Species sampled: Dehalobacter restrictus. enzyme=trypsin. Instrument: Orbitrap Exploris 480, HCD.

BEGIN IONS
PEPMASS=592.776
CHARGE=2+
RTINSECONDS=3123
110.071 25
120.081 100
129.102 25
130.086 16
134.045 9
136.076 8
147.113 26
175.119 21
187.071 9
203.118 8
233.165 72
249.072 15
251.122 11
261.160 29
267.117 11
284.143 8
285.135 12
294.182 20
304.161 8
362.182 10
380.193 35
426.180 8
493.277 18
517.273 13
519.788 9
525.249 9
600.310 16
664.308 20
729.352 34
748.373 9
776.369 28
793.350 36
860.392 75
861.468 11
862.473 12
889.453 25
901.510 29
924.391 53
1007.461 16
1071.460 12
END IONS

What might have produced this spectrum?
- LFMEM[Oxidation]NVER, confident

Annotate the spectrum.
m/z 120.081: imm(F)
m/z 175.119: y1
m/z 233.165: a2
m/z 261.160: b2
m/z 304.161: y2
m/z 517.273: y4
m/z 600.310: y5-CH4SO
m/z 664.308: y5
m/z 729.352: y6-CH4SO
m/z 793.350: y6
m/z 860.392: y7-CH4SO
m/z 924.391: y7
m/z 1007.461: y8-CH4SO
m/z 1071.460: y8

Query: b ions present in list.
b2.